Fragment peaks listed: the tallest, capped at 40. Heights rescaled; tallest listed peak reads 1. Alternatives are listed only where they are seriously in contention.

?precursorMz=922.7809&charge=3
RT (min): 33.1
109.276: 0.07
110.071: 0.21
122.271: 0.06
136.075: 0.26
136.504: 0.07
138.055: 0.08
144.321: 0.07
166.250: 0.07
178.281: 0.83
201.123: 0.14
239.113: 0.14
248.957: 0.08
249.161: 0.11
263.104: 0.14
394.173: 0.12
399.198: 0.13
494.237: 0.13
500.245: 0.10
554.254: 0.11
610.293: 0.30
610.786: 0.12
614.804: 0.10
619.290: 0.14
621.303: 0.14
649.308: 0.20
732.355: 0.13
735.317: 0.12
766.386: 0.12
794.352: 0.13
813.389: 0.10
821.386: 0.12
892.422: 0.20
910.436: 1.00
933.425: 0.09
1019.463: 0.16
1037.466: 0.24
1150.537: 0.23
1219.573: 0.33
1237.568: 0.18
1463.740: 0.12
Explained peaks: 399.20 is y4, 500.25 is y5 +T, 813.39 is y9, 910.44 is y10 +P, 201.12 is b2 +LS, 1037.47 is b10, 1150.54 is b11 +I, 1237.57 is b12 +S, 619.29 is b12^2+, 1463.74 is b14 +LL, 610.29 is y6-H2O, 892.42 is y10-H2O, 1019.46 is b10-H2O, 1219.57 is b12-H2O, 610.79 is b12-NH3^2+, 239.11 is internal TH, 494.24 is internal HQDI, 110.07 is imm. H, 136.08 is imm. Y
Matches:
1. LSGVQDGHQDISLLYTEPGAGQTHTAA | probable, 90%
Mass error: -1.7 ppm
Bonds covered: 9 of 26
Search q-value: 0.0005

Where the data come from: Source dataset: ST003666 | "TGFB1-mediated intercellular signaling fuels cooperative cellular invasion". Sample species: Homo sapiens. Sample details: material: conditioned medium; strain: leader subpopulation. The peptides come from proteins digested with trypsin. The peptide ions were fragmented by HCD; the mass spectrometer was Thermo Orbitrap Fusion Lumos Tribrid.